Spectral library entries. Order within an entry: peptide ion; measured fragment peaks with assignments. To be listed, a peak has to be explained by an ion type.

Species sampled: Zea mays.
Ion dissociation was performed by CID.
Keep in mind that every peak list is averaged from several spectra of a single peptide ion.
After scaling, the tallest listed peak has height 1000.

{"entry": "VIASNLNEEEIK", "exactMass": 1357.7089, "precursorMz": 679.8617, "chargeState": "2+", "peakList": [[213.156,81,"b_2"],[260.191,40,"y_2"],[284.192,81,"b_3"],[371.222,66,"b_4"],[389.232,46,"y_3"],[468.238,43,"b_5-NH3"],[485.264,45,"b_5"],[502.169,60,"internal NEEE"],[518.273,125,"y_4"],[564.771,51,"y_10-H2O 2+"],[565.268,57,"y_10-NH3 2+"],[573.776,51,"y_10 2+"],[598.348,45,"b_6"],[621.809,50,"y_11-NH3 2+"],[630.317,79,"y_11 2+"],[647.315,142,"y_5"],[670.849,46,"precursor-H2O 2+"],[671.342,51,"precursor-NH3 2+"],[744.331,44,"y_6-NH3"],[761.356,450,"y_6"],[874.439,273,"y_7"],[971.458,40,"y_8-NH3"],[988.480,269,"y_8"],[1057.502,31,"y_9-H2O"],[1058.492,62,"y_9-NH3"],[1075.511,513,"y_9"],[1128.537,57,"y_10-H2O"],[1129.526,100,"y_10-NH3"],[1146.547,1000,"y_10"],[1259.634,53,"y_11"]]}
Certainty: high